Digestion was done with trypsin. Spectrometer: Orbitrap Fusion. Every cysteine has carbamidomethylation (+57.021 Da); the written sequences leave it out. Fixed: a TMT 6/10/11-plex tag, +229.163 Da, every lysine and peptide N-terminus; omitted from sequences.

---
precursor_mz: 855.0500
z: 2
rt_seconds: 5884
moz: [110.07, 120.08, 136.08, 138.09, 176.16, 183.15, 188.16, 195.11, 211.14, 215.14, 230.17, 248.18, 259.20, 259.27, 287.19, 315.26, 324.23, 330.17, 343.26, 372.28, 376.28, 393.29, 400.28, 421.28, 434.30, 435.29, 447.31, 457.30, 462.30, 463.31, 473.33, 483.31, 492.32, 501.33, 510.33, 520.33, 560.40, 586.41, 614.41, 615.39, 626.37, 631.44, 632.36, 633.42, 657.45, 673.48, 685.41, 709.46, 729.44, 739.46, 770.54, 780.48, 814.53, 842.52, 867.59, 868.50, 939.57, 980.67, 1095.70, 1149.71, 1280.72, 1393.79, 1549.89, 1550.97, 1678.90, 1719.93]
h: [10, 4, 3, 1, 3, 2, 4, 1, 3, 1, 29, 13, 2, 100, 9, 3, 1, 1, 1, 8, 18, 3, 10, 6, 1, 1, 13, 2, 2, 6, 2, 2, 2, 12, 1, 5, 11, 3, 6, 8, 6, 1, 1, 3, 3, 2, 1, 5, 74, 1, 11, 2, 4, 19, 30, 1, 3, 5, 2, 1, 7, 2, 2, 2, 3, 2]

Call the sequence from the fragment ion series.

The 2+ precursor ion, m/z 855.0500, has neutral mass 1708.085 Da.

y fragments, read from the C-terminus, starting with one water and one proton (19.018):
y1 376.28: +357.26 = K(+229.16)
y2 447.31: +71.03 = A
y3 560.40: +113.09 = L/I
y4 673.48: +113.08 = L/I
y5 770.54: +97.06 = P
y6 867.59: +97.05 = P
y7 980.67: +113.08 = L/I
y8 1095.70: +115.03 = D
Interval from the last y ion to the full peptide (MH+): 613.39 = residues not identified by this step

The b-ion series, read from the N-terminus, with a start of 1.007 (one proton):
b1 287.19: +286.18 = G with the terminal +229.16
b2 400.28: +113.09 = L/I
b3 501.33: +101.05 = T
b4 614.41: +113.08 = L/I
b5 729.44: +115.03 = D
b6 842.52: +113.08 = L/I
b7 939.57: +97.05 = P
b9 1149.71: +210.14 = perhaps L/I + P (order unknown)
Remainder from the last b ion to MH+ minus water: 541.37 = residues not identified by this step

We match the spectrum to GITLDLPPIIAK, calculated mass 1708.090 Da. The mass differences alone cannot distinguish L from I.

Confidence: almost certain
Fragment annotation: 376.28 y1 +K; 447.31 y2 +A; 560.40 y3 +I; 673.48 y4 +I; 770.54 y5 +P; 867.59 y6 +P; 434.30 y6++; 980.67 y7 +L; 1095.70 y8 +D; 287.19 b1 +G; 400.28 b2 +I; 501.33 b3 +T; 614.41 b4 +L; 729.44 b5 +D; 842.52 b6 +L; 939.57 b7 +P; 1149.71 b9 +PI; 483.31 b3-H2O; 259.20 a1; 372.28 a2; 473.33 a3; 586.41 a4; 814.53 a6; 183.15 internal LP-CO; 195.11 internal PP; 211.14 internal LP; 215.14 internal IT; 324.23 internal PII; 330.17 internal TLD; 421.28 internal LPPI; 492.32 internal PPIIA; 230.17 intact tag